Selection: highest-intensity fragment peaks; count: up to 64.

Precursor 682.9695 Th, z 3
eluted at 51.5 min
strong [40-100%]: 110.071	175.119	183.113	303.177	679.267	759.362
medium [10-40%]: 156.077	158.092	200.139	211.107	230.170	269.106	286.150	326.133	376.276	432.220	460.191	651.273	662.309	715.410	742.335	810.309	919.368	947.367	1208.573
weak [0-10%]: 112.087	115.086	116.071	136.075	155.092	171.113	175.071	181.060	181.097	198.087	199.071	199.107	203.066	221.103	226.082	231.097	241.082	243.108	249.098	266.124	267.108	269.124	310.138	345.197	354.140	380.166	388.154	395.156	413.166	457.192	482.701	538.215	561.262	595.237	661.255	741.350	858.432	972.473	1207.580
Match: (+229.16)-S(+79.97)EHM(+15.99)HQNVPTEEQR (85%); or (+229.16)-S(+79.97)EH(+15.99)MHQNVPTEEQR (10%)
PTMs: a TMT 6/10/11-plex tag on the N-terminus, phosphorylation on S1 and oxidation on M4 | Elemental formula: C77[13C]4H129N25[15N]O32PS | Protein's organism: Homo sapiens | Measured neutral mass: 2045.887 Da
Peaks accounted for (first sequence): y1 at 175.119 | y2 at 303.177 | y3 at 432.220 | y4 at 561.262 | y5 at 662.309 | y6 at 759.362 | y7 at 858.432 | y8 at 972.473 | b4 at 810.309 | b5 at 947.367 | b6 2+ at 538.215 | b7 2+ at 595.237 | y1-NH3 at 158.092 | y2-NH3 at 286.150 | y6-H2O at 741.350 | y6-NH3 at 742.335 | a5 at 919.368 | int. PT-CO at 171.113 | int. PT-H2O at 181.097 | int. PT at 199.107 | int. TE at 231.097 | int. QN at 243.108 | int. EH-H2O at 249.098 | int. HQ at 266.124 | int. EH at 267.108 | int. HQN at 380.166 | int. PTEE at 457.192 | Imm-H at 110.071 | Imm-R-NH3 at 112.087 | intact tag at 230.170

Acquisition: Sampled organism(s): Homo sapiens. Sample conditions: strain: KKU-213; material: biliary tract cancer cells; extract: whole proteome. The protein sample was treated with trypsin for digestion. Acquisition was done on Q Exactive.